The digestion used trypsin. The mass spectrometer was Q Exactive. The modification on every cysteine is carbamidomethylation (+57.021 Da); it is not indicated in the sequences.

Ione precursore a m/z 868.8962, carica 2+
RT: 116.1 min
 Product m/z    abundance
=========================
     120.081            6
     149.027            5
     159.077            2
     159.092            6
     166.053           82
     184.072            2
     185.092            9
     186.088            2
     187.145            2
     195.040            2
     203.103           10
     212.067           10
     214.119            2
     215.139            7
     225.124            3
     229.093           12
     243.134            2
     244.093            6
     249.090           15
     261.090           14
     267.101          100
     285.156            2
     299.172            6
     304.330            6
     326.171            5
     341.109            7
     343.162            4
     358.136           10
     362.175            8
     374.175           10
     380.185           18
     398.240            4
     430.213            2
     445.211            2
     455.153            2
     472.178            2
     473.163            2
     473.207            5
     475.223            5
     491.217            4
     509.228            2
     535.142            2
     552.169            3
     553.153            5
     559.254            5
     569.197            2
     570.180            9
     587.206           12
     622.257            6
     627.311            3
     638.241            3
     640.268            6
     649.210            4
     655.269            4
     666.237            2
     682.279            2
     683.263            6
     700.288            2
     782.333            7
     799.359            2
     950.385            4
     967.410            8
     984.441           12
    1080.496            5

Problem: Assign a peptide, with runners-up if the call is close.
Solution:
* NNENDIVNAIMELTM[Oxidation] | near certain, 99%

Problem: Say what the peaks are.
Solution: {"166.053": "y1", "186.088": "int(NA)", "187.145": "int(LT-CO)", "203.103": "y2-CH4SO", "212.067": "b2-NH3", "214.119": "int(VN)", "215.139": "int(LT)", "225.124": "int(EL-H2O)", "229.093": "b2", "243.134": "int(EL)", "244.093": "int(NE)", "249.090": "y2-H2O", "261.090": "int(ME)", "267.101": "y2", "285.156": "int(VNA)", "299.172": "int(NAI)", "341.109": "b3-NH3", "343.162": "int(NDI)", "358.136": "b3", "362.175": "y3-H2O", "374.175": "int(IME)", "380.185": "y3", "398.240": "int(IVNA)", "430.213": "int(NAIM)", "445.211": "int(AIME)", "455.153": "b4-NH3", "472.178": "b4", "473.163": "int(NEND)", "475.223": "int(MELT)", "491.217": "y4-H2O", "509.228": "y4", "569.197": "b5-H2O", "570.180": "b5-NH3", "587.206": "b5", "622.257": "y5-H2O", "640.268": "y5", "682.279": "b6-H2O", "683.263": "b6-NH3", "700.288": "b6", "782.333": "b7-NH3", "799.359": "b7", "967.410": "b9-NH3", "984.441": "b9", "1080.496": "b10-NH3"}

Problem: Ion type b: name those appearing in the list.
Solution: b2, b3, b4, b5, b6, b7 and b9.

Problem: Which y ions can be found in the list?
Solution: y1, y2, y3, y4 and y5.